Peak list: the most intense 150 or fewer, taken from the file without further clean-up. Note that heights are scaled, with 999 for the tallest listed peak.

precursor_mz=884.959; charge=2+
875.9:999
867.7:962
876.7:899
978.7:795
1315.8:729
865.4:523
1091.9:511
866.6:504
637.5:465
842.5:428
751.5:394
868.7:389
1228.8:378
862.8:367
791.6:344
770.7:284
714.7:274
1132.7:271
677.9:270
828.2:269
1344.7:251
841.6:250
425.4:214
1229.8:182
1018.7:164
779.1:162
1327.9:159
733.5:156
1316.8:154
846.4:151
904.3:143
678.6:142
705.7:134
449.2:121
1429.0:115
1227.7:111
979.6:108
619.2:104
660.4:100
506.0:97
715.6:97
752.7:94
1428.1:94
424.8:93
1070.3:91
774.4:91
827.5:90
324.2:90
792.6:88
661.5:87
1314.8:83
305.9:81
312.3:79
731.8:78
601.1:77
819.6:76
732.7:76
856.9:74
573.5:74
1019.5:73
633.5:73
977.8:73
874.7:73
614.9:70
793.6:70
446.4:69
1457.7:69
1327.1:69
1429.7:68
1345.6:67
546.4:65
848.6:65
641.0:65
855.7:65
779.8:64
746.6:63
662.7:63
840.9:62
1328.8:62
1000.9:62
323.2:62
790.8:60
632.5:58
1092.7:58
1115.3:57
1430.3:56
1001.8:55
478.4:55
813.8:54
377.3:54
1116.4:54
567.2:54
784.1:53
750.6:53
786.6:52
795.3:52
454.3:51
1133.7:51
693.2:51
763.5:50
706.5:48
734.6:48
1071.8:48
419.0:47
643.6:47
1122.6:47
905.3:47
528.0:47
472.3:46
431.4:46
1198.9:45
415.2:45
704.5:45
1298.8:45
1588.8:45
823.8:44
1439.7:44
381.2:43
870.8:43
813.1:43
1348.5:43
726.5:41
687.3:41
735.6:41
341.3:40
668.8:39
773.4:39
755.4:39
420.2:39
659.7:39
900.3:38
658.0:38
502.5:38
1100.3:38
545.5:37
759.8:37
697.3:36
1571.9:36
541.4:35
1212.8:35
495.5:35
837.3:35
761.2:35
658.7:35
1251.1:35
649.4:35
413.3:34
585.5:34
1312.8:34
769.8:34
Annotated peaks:
y2: 312.3
y3: 425.4
y5: 637.5
y6: 751.5
y7: 865.4
y8: 978.7
y9: 1091.9
y10: 1228.8
y11: 1315.8
y12: 1429.0
y14^2+: 828.2
b3: 341.3
b4: 454.3
b5: 541.4
b6: 678.6
b7: 791.6
b9: 1018.7
b10: 1132.7
b11: 1229.8
b12: 1344.7
y6-H2O: 733.5
y7-NH3: 848.6
y11-NH3: 1298.8
y13-H2O^2+: 770.7
b3-H2O: 323.2
b3-NH3: 324.2
b6-H2O: 660.4
b11-NH3: 1212.8
b12-NH3: 1327.9
b14-NH3: 1571.9
parent-H2O^2+: 875.9
y6-H2O iso1: 734.6
y6 iso1: 752.7
b7 iso1: 792.6
y8 iso1: 979.6
y9 iso1: 1092.7
b10 iso1: 1133.7
y11 iso1: 1316.8
b12-NH3 iso1: 1328.8
b12 iso1: 1345.6
Best candidate: NPEISHLLNNPDIMR(+6) (99%)
Molecular formula: C69[13C]6H123N23O24S
Explained intensity: 45%
Protein: Ubiquilin-2 (Ubqln2, Q9QZM0)
Protein positions: 229-243
Taxon: Mus musculus
Order not fixed by the main ion series: P2-E3, M14-R15

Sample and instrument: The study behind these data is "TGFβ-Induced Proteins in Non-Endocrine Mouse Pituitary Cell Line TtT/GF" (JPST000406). The analysed material came from Mus musculus. The enzyme used for digestion was trypsin. Spectrometer: LTQ Orbitrap. Expect fragment mass errors of up to 0.5 m/z.